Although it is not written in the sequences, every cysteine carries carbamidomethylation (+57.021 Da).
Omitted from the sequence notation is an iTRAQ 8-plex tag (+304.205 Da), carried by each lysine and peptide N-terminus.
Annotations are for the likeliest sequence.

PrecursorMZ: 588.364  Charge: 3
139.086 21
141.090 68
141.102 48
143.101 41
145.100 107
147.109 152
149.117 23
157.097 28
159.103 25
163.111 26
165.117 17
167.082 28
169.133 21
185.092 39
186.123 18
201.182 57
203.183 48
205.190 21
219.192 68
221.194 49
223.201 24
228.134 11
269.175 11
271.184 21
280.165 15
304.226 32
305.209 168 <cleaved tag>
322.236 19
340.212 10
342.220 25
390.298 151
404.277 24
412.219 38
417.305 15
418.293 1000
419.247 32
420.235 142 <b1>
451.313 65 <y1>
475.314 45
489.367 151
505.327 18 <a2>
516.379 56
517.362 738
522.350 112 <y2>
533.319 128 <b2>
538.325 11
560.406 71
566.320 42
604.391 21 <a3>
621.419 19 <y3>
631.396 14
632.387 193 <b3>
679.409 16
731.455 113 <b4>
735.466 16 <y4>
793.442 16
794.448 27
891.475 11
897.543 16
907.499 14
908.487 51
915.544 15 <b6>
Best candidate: DIVVPSLNVAK
Match confidence: 0.99
Calculated mass: 1762.0814 Da
Intensity explained: 22%
Cleavages seen: 9 of 10
Residues the ladder does not order: P5-S6

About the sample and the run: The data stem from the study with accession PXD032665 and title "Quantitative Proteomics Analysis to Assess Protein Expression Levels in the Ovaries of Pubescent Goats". The specimen is from Capra hircus. Experimental condition: strain: Anhui white goat; material: ovary; itraq mix: prepubertal and pubertal ovaries. Protease for the digest: trypsin. Spectra were acquired on Q Exactive HF.